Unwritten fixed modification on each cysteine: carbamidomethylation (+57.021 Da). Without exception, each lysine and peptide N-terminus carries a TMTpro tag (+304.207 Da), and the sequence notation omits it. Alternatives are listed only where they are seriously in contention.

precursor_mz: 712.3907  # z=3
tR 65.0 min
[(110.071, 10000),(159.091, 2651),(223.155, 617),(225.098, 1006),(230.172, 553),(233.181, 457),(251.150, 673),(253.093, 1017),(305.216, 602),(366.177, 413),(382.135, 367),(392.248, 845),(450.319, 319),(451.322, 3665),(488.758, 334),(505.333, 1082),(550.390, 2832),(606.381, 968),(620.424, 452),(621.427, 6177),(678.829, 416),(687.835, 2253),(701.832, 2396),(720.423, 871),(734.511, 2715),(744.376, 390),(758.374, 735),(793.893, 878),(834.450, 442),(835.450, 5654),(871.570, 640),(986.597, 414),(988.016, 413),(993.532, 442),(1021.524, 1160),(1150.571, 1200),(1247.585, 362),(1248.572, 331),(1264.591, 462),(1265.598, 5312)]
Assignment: SLTNNWEDHLAVK 0.90
PTMs: only the fixed ones
Chemical formula: C83[13C]14H153N21[15N]4O28
Mass error: -7.7 ppm
Explained intensity: 61%
Bonds covered: 10 of 12
Measured neutral mass: 2134.150 Da
Order taken from the database: N5-E7
Ion assignments: immonium H 110.071; y3+ 621.427; y1+ 451.322; y2+ 550.390; y4+ 734.511; immonium W 159.091; b2+ 505.333; internal DH 253.093; internal DH-CO 225.098; b3+ 606.381; b4+ 720.423; b1+ 392.248; internal HL 251.150; y5+ 871.570; internal HL-CO 223.155; intact tag 305.216; y6+ 986.597; internal DHL 366.177; internal EDH 382.135; b8-NH3+ 1247.585

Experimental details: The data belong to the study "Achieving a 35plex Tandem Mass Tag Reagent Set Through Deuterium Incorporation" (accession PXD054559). Source organism: Homo sapiens. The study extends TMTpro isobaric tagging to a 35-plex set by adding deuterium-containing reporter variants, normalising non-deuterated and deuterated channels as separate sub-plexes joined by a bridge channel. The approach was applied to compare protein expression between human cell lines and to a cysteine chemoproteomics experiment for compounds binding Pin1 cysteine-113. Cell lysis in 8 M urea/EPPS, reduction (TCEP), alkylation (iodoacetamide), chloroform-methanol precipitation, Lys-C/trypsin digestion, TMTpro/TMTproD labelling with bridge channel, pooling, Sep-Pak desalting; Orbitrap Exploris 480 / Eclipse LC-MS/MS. The sample: material: cells. Protease: trypsin. Fragmentation used: HCD.